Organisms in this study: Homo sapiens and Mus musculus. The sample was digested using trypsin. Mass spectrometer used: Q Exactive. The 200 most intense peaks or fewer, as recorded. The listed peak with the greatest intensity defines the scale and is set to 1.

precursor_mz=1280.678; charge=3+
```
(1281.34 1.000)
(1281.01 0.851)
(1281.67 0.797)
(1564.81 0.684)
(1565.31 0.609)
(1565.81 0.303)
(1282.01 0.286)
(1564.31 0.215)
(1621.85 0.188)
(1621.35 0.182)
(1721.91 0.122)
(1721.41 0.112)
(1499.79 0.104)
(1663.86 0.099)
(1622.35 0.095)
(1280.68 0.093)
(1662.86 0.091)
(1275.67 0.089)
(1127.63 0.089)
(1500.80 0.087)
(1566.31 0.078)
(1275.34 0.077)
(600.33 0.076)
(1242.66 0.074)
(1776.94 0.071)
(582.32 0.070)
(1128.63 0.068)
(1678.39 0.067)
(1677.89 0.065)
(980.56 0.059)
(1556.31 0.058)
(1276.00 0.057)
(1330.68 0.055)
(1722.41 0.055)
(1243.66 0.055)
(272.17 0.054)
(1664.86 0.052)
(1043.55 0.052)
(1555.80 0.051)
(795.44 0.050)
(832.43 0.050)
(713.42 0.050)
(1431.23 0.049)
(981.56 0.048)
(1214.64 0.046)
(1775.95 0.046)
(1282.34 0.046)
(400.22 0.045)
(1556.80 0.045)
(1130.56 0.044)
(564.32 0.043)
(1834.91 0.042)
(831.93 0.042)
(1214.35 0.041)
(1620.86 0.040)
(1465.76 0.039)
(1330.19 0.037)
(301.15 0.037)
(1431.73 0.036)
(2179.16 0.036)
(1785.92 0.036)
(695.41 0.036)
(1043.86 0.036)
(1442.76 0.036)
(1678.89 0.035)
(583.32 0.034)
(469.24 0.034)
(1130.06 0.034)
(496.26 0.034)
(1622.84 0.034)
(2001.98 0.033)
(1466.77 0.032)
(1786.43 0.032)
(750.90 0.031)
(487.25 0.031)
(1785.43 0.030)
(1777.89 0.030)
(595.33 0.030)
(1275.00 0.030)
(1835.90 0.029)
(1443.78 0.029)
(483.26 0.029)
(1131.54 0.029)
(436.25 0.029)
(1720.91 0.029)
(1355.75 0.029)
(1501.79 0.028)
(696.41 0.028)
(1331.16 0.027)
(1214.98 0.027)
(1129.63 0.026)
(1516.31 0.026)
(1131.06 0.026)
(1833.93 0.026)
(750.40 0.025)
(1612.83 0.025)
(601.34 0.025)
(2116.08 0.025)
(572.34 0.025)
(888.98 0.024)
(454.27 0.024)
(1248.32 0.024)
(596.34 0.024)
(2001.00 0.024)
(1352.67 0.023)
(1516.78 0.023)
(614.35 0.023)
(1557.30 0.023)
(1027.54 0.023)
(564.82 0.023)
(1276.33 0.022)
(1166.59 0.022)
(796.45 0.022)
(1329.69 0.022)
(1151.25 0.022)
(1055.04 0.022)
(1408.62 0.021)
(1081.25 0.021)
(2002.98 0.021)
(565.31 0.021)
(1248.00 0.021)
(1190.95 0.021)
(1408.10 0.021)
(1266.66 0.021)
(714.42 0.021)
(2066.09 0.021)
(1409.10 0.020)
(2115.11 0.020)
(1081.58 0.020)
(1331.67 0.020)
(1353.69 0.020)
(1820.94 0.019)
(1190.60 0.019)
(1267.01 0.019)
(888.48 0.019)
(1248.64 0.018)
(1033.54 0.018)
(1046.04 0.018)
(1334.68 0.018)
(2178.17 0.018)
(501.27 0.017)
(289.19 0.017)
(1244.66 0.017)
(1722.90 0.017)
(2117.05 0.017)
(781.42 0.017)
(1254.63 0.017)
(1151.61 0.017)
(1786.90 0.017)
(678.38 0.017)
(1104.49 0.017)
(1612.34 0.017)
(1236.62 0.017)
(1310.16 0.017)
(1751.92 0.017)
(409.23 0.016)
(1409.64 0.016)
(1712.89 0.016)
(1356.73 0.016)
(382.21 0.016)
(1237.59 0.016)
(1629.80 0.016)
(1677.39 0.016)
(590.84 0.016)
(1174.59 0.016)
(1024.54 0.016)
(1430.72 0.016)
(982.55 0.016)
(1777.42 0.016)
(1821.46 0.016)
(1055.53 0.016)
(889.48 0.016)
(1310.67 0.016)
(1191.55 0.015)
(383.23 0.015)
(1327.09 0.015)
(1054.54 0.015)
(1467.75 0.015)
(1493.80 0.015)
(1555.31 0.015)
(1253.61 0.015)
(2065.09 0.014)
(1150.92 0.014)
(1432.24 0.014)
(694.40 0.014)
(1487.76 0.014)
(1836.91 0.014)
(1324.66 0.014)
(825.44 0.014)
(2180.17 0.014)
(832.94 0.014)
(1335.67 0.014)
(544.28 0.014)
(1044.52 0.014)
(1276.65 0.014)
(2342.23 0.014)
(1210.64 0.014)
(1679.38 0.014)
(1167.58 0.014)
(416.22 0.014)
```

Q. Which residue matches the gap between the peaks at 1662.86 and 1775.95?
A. The separation is 113.09, consistent with leucine or isoleucine (L/I) at residue mass 113.08.

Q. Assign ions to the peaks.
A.
272.17,y2
409.23,y3
496.26,y4
595.33,y5
694.40,y6
795.44,y7
1127.63,y10
564.32,y10++
1242.66,y11
1355.75,y12
678.38,y12++
1499.79,y14
750.40,y14++
1662.86,y15
831.93,y15++
1775.95,y16
888.48,y16++
1564.31,y28++
1620.86,y29++
1677.39,y30++
1720.91,y31++
400.22,b4
487.25,b5
600.33,b6
713.42,b7
2065.09,b19
2178.17,b20
1555.31,y28-H2O++
1555.80,y28-NH3++
1612.34,y29-NH3++
382.21,b4-H2O
469.24,b5-H2O
582.32,b6-H2O
695.41,b7-H2O
1024.54,b19-NH3++
1564.81,b29-H2O++
572.34,a6
1275.00,p-NH3+++
1280.68,p+++
301.15,internal TAQ
564.82,y10++ M+1
601.34,b6 M+1
696.41,b7-H2O M+1
714.42,b7 M+1
750.90,y14++ M+1
796.45,y7 M+1
832.43,y15++ M+1
832.94,y15++ M+2
888.98,y16++ M+1
889.48,y16++ M+2
1128.63,y10 M+1
1129.63,y10 M+2
1243.66,y11 M+1
1244.66,y11 M+2
1275.34,p-NH3+++ M+1
1275.67,p-NH3+++ M+2
1276.00,p-NH3+++ M+3
1500.80,y14 M+1
1501.79,y14 M+2
1556.31,y28-NH3++ M+1
1565.31,b29-H2O++ M+1
1565.81,b29-H2O++ M+2
1566.31,b29-H2O++ M+3
1612.83,y29-NH3++ M+1
1663.86,y15 M+1
1664.86,y15 M+2
1721.41,y31++ M+1
1721.91,y31++ M+2
1722.41,y31++ M+3
1776.94,y16 M+1
2066.09,b19 M+1

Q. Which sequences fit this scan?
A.
1. VTAQSIIPGILERDQEQSVIYGSIDFGKTVVSHPR [near certain]

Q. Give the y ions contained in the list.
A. y2, y3, y4, y5, y6, y7, y10, y11, y12, y14, y15, y16, y28, y29, y30 and y31.

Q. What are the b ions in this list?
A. b4, b5, b6, b7, b19 and b20.

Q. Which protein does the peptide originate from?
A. Clustered mitochondria protein homolog (CLUH, O75153, Homo sapiens), residues 482 to 516 (other genes whose proteins hold it: 1).

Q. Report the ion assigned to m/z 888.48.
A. For m/z 888.48, the assignment is y16++: the last 16 residues (IYGSIDFGKTVVSHPR), charge 2+.